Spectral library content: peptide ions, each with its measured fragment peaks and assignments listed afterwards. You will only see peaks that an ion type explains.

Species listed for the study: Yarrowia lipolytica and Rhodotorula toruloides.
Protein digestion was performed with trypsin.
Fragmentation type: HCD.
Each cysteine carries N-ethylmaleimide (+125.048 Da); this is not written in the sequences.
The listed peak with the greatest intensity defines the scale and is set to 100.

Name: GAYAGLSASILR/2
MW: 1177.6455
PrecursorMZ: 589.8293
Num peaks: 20
136.0751 81 imm Y
175.1185 15 y1
199.1805 5 int. IL-CO
207.1115 8 int. AY-CO
227.1743 3 int. IL
235.1074 7 int. AY
288.2041 4 y2
292.1287 41 b3
335.1722 3 a4
363.1654 16 b4
392.1917 5 a5
420.1872 8 b5
488.3184 10 y4
559.3547 20 y5
580.8198 7 precursor-H2O(2+)
646.3876 57 y6
759.4692 23 y7
816.4924 100 y8
887.5298 63 y9
1050.5923 5 y10
P(correct): 99%

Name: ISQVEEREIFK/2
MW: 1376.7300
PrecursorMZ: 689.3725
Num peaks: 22
120.0801 28 imm F
129.1015 26 y1-H2O
130.0854 16 y1-NH3
147.1116 36 y1
201.1219 10 b2
294.1806 56 y2
311.1710 17 b3-H2O
329.1794 13 b3
407.2666 9 y3
580.8046 17 y9-NH3(2+)
589.3140 33 y9(2+)
632.8311 100 y10(2+)
680.3617 23 precursor-H2O(2+)
821.4601 12 y6
950.4940 48 y7
971.4831 35 b8
1049.5626 50 y8
1056.5701 24 a9
1084.5646 58 b9
1177.6262 13 y9
1231.6364 42 b10
1264.6422 19 y10
P(correct): 99%

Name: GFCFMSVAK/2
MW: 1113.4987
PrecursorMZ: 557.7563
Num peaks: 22
120.0798 35 imm F
129.1014 5 y1-H2O
130.0852 2 y1-NH3
147.1118 6 y1
177.1013 83 a2
200.1395 3 y2-H2O
201.1228 5 y2-NH3
205.0960 11 b2
218.1492 9 y2
317.2166 4 y3
348.1369 19 int. FC-CO
376.1313 10 int. FC
404.2487 16 y4
405.1602 3 a3
433.1527 7 b3
447.1998 5 y7-NH3(2+)
455.7116 29 y7(2+)
507.1722 3 int. CFM
529.2418 3 y8(2+)
535.2900 30 y5
682.3586 42 y6
910.4158 100 y7
P(correct): 99%

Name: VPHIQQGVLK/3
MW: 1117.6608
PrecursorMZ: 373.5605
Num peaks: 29
110.0704 28 imm H
129.1014 34 y1-H2O
130.0854 22 y1-NH3
147.1120 42 y1
207.1237 14 int. PH-CO
223.1550 7 int. HI-CO
235.1186 100 int. PH
242.1852 5 y2-H2O
251.1499 14 int. HI
260.1965 33 y2
285.1556 6 int. QGV
334.1872 6 b3
348.2019 17 int. PHI
416.2870 19 y4
453.2652 16 y8-NH3(2+)
461.7786 78 y8(2+)
476.2639 9 int. PHIQ
501.7931 19 y9-NH3(2+)
510.3044 85 y9(2+)
527.3210 14 y5-NH3
544.3467 9 y5
661.3453 16 int. PHIQQG
672.4042 22 y6
732.4139 7 a7
743.3842 9 b7-NH3
760.4141 21 b7
768.4685 15 y7-NH3
785.4921 61 y7
922.5475 9 y8
P(correct): 99%